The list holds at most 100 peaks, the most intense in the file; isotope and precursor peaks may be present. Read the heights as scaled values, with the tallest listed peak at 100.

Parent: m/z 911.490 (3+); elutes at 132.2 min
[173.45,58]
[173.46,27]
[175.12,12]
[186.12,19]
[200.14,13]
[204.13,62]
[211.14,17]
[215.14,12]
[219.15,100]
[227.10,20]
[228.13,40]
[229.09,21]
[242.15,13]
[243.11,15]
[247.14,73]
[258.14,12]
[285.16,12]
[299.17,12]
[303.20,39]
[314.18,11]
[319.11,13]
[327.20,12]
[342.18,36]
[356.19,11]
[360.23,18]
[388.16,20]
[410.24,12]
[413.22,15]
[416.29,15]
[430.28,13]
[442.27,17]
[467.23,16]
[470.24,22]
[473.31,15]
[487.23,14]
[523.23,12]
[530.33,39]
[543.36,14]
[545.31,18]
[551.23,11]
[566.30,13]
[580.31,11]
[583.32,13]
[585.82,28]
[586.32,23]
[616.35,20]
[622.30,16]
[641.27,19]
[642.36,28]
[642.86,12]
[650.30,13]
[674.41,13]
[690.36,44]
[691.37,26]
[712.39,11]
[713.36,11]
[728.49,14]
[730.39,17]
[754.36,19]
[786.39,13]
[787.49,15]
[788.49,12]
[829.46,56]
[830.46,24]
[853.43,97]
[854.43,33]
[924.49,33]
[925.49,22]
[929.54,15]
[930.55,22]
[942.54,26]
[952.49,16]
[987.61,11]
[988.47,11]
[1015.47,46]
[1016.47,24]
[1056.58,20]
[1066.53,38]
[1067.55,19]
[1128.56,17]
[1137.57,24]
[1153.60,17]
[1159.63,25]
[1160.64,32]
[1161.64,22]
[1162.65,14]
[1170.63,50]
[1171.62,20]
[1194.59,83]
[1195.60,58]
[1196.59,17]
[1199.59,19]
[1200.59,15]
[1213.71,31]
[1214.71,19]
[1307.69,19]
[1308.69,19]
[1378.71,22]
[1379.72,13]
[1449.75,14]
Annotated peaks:
204.13: y2 +GK
303.20: y3 +V
416.29: y4 +L
473.31: y5 +G
530.33: y6 +G
690.36: y7 +C(+57.02)
853.43: y8 +Y
952.49: y9 +V
1066.53: y10 +N
1137.57: y11 +A
1194.59: y12 +G
1307.69: y13 +L
1378.71: y14 +A
1449.75: y15 +A
247.14: b2 +FV
360.23: b3 +L
545.31: b6 +GGA
616.35: b7 +A
730.39: b8 +N
829.46: b9 +V
942.54: b10 +I
1056.58: b11 +N
1170.63: b12 +N
186.12: y2-H2O
713.36: b8-NH3
1153.60: b12-NH3
219.15: a2
200.14: internal IN-CO
228.13: internal IN
229.09: internal NN
242.15: internal ALG
243.11: internal GAN
285.16: internal ANV
299.17: internal NLA
327.20: internal NVI
342.18: internal INN
356.19: internal AANV
388.16: internal C(+57.02)GGL
413.22: internal NNLA
691.37: y7 iso1
830.46: b9 iso1
854.43: y8 iso1
1067.55: y10 iso1
1171.62: b12 iso1
1195.60: y12 iso1
1196.59: y12 iso2
1308.69: y13 iso1
1379.72: y14 iso1
Potential peptides:
* FVLGGAANVINNLAALGANVYC(+57.02)GGLVGK (prob. 99%)
Modified residues: carbamidomethylation on C22 | Formula: C122H198N34O35S | Backbone bonds with an ion: 23 of 27 | From protein: Bifunctional protein RfaE, domain I (rfaE, D5RFR1) | Neutral mass: 2731.448 Da | Order taken from the database: F1-V2, G4-A6, G27-K28
Likely interfering peptide: DGMTVHIGGFIAC(+57.02)GTPESIITALIEK (3+, m/z 910.80): b6 641.27, y6 674.41, b7 754.36, y7 787.49, y9 987.61, b10 1015.47, b11 1128.56, b12 1199.59, y11 1213.71

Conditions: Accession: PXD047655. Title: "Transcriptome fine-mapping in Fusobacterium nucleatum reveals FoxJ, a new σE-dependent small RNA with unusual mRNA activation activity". Sample origin: Fusobacterium nucleatum subsp. nucleatum ATCC 23726. The sample: strain: ATCC 23726; material: cells; genome: NZ_CP028109.1. The peptides result from digestion with trypsin. Setup: Orbitrap Fusion, HCD.